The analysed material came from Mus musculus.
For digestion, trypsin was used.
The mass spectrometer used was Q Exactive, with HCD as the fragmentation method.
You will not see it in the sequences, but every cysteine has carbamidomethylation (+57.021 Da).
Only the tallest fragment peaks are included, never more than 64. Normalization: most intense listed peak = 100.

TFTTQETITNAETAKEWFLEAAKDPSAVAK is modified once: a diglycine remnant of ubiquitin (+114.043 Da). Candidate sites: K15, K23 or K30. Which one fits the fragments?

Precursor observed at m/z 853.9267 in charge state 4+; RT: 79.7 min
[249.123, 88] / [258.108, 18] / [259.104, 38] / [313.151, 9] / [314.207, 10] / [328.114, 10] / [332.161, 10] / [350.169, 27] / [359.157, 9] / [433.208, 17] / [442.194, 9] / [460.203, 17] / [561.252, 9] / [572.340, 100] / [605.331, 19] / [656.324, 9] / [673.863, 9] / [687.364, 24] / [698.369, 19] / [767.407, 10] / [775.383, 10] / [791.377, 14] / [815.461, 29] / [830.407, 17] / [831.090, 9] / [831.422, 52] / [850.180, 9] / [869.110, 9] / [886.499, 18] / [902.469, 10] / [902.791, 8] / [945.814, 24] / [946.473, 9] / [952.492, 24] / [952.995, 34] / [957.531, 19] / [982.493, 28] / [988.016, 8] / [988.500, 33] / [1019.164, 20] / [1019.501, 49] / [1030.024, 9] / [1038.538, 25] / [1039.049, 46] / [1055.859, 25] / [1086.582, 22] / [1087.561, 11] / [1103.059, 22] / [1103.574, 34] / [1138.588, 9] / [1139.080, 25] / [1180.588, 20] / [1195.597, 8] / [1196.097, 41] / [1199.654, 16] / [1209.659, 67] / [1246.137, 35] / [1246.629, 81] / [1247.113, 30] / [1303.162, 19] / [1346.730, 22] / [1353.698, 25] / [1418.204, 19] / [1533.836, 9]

Judged by y8 at 815.461, y15 2+ at 831.422 and y11 at 1086.582, the fit is to K15 and not to K23. y6 at 572.340, y8 at 815.461 and y15 2+ at 831.422: consistent with K15, not with K30. The modification is placed on K15, which gives TFTTQETITNAETAK(+114.04)EWFLEAAKDPSAVAK.

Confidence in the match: very high
Ions assigned:
- 572.34: y6
- 687.36: y7
- 815.46: y8
- 886.50: y9
- 957.53: y10
- 1086.58: y11
- 1199.65: y12
- 1346.73: y13
- 673.86: y13 2+
- 831.42: y15 2+
- 952.49: y16 2+
- 988.02: y17 2+
- 1038.54: y18 2+
- 1103.06: y19 2+
- 1138.59: y20 2+
- 1195.60: y21 2+
- 1246.14: y22 2+
- 831.09: y22 3+
- 902.47: y24 3+
- 249.12: b2
- 350.17: b3
- 1030.02: y18-NH3 2+
- 332.16: b3-H2O
- 433.21: b4-H2O
- 258.11: internal-QE
- 359.16: internal-TQE
- 460.20: internal-TTQE
- 953.00: y16 2+ 13C
- 1039.05: y18 2+ 13C
- 1246.63: y22 2+ 13C